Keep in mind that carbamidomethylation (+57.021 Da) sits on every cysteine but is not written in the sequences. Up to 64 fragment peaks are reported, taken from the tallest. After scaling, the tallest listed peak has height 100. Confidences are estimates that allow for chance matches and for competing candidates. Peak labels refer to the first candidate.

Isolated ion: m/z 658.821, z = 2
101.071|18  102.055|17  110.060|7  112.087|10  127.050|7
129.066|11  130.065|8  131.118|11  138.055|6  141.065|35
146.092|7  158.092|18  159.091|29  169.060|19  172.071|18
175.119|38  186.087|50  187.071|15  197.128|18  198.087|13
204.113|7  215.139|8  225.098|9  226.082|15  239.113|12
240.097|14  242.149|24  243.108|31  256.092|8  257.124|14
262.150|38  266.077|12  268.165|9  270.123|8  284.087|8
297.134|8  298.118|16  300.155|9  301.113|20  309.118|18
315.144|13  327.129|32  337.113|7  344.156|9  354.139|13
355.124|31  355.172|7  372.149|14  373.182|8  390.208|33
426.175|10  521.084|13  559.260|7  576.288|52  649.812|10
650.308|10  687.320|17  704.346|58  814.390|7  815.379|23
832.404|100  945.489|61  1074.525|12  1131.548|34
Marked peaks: {"175.119": "y1 +R", "262.150": "y2 +S", "390.208": "y3 +Q", "576.288": "y4 +W", "704.346": "y5 +Q", "832.404": "y6 +Q", "945.489": "y7 +I", "1074.525": "y8 +E", "1131.548": "y9 +G", "186.087": "b2 +AN", "243.108": "b3 +G", "372.149": "b4 +E", "373.182": "y3-NH3", "559.260": "y4-NH3", "687.320": "y5-NH3", "814.390": "y6-H2O", "815.379": "y6-NH3", "169.060": "b2-NH3", "225.098": "b3-H2O", "226.082": "b3-NH3", "354.139": "b4-H2O", "355.124": "b4-NH3", "158.092": "a2", "344.156": "a4", "649.812": "p-H2O^2", "650.308": "p-NH3^2", "172.071": "NG internal", "187.071": "GE internal", "242.149": "IQ internal", "257.124": "QQ internal", "300.155": "GEI internal", "301.113": "NGE internal", "315.144": "QW internal", "101.071": "immonium Q", "102.055": "immonium E", "112.087": "immonium R-NH3", "159.091": "immonium W"}
ID: ANGEIQQWQSR (0.99)
Modified residues: none | Calculated monoisotopic mass: 1315.6269 Da | Explained intensity: 74% | Bonds covered: 9 of 10 | Observed mass: 1315.627 Da | Order taken from the database: A1-N2

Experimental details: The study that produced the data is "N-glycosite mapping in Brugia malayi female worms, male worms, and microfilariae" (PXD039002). Sample from Brugia malayi. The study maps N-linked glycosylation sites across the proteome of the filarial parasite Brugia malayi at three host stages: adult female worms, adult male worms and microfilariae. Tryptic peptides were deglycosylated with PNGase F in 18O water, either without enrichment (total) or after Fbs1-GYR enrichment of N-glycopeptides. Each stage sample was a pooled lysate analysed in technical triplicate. Experimental condition: material: whole worms; time: adult male; treatment: PNGase F deglycosylation in 18O water; extract: total tryptic peptides (no enrichment). Digestion enzyme: trypsin. The instrument used was Q Exactive.